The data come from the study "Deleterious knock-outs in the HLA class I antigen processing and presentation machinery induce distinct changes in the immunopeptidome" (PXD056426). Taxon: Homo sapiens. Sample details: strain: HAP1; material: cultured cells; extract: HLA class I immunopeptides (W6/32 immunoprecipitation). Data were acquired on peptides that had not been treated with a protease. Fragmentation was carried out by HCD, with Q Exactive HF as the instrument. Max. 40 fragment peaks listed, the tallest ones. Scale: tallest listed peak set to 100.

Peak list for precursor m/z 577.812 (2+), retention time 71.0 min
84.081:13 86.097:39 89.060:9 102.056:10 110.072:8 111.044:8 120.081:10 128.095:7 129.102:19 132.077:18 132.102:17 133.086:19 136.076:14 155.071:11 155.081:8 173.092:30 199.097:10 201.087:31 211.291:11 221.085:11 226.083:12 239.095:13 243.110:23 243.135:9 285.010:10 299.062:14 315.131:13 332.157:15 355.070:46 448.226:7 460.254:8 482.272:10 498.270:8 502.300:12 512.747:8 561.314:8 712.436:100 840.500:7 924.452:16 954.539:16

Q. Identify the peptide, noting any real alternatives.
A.
1) AENQPIRDVL 99%

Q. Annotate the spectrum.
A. 712.436 -> y6+; 86.097 -> imm L/I; 201.087 -> b2+; 173.092 -> a2+; 243.110 -> NQ internal; 132.102 -> y1+; 924.452 -> b8+; 954.539 -> y8+; 315.131 -> b3+; 502.300 -> y4+; 102.056 -> imm E; 482.272 -> PIRD internal; 840.500 -> y7+

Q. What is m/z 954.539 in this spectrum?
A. Peak at m/z 954.539, assigned y8+: the last 8 residues (NQPIRDVL), charge 1+.

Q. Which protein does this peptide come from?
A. Leucine-rich PPR motif-containing protein, mitochondrial (LRPPRC, P42704), residues 673 to 682.